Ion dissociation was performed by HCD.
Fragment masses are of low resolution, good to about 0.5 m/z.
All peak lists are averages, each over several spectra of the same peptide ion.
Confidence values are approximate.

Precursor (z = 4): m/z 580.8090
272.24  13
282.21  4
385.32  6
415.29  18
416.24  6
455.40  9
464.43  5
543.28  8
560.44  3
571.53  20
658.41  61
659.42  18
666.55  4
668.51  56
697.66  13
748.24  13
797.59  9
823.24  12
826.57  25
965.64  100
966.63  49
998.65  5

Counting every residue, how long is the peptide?
Residues: 23.

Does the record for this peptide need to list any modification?
No.

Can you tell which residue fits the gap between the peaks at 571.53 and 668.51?
The spacing comes out at 96.98. That corresponds to proline (P), residue mass 97.05.

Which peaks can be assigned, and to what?
272.24 y2 | 385.32 y3 | 455.40 y4-NH3 | 464.43 b9 2+ | 543.28 b5 | 571.53 y5 | 658.41 b6 | 659.42 b6 13C | 668.51 y6 | 697.66 y14 2+ | 748.24 y15 2+ | 797.59 y7 | 823.24 y17-H2O 2+ | 826.57 b8 | 965.64 y9 | 966.63 y9 13C | 998.65 b10

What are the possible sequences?
KDPTTDPATATAGKPAEPVSIPR [very high]

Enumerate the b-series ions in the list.
b5, b6, b8, b9 and b10.